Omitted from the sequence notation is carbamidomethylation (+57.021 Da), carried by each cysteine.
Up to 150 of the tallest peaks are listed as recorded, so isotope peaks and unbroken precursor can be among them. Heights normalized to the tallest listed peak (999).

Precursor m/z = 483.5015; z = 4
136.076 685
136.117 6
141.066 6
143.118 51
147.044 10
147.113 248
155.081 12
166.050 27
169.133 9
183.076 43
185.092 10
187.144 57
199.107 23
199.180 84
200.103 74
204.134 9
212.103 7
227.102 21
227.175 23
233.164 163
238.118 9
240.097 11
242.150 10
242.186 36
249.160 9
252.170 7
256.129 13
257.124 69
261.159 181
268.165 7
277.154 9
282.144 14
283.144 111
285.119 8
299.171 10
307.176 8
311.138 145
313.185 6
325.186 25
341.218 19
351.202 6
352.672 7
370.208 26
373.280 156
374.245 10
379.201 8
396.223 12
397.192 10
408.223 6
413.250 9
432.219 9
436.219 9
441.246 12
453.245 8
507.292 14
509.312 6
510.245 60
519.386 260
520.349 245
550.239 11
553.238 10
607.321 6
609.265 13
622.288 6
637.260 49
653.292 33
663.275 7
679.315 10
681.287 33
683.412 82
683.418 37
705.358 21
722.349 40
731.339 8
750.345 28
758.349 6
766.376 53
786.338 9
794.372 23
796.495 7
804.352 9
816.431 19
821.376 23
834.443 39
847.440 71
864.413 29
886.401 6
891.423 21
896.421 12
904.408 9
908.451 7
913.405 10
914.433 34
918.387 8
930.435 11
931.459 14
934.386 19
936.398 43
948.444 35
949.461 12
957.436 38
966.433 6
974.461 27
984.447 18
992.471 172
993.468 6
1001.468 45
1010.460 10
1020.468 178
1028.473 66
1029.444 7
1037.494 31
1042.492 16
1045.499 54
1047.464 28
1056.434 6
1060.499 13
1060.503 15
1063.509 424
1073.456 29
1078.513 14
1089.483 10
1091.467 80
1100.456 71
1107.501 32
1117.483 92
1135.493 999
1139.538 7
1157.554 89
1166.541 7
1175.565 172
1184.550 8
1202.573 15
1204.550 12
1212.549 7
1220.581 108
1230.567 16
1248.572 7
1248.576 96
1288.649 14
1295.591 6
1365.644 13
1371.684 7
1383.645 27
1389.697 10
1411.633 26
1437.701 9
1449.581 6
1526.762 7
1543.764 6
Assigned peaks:
147.113  y1
373.280  y3
187.144  y3++
520.349  y4
683.412  y5
796.495  y6
949.461  y7
1078.513  y8
1175.565  y9
1288.649  y10
1389.697  y11
200.103  b2
257.124  b3
370.208  b4
441.246  b5
1135.493  b11
1248.576  b12
1411.633  b13
242.186  y2-H2O
931.459  y7-H2O
1060.503  y8-H2O
1157.554  y9-H2O
1371.684  y11-H2O
1543.764  y13-H2O
183.076  b2-NH3
240.097  b3-NH3
1117.483  b11-H2O
1230.567  b12-H2O
413.250  a5
1107.501  a11
1220.581  a12
1383.645  a13
199.107  int PE-CO
199.180  int LI-CO
227.102  int PE
227.175  int LI
233.164  int FL-CO
242.150  int GIA
249.160  int LY-CO
261.159  int FL
277.154  int LY
283.144  int YF-CO
299.171  int QGI
311.138  int YF
374.245  int FLI
136.076  imm Y
Rank 1: AQGIATTIPEDLYFLIK with a calcium ion in place of two protons (+37.947 Da); the site is not settled
How sure: 90%
Protein: 40S ribosomal protein S15 (PF3D7_1358800, Q8IDB0)
Organism: Plasmodium falciparum
Measured neutral mass: 1929.977 Da

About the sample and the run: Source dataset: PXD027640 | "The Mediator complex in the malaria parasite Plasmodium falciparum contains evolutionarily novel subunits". Source species: Plasmodium falciparum 3D7. The study asks whether Plasmodium falciparum has a Mediator complex. It identifies interaction partners of the conserved Mediator subunit PfMed31 by co-immunoprecipitation of HA-tagged PfMed31 from parasites, followed by mass spectrometry. Only one pull-down run is deposited. Digestion enzyme: trypsin. Spectra from Q Exactive.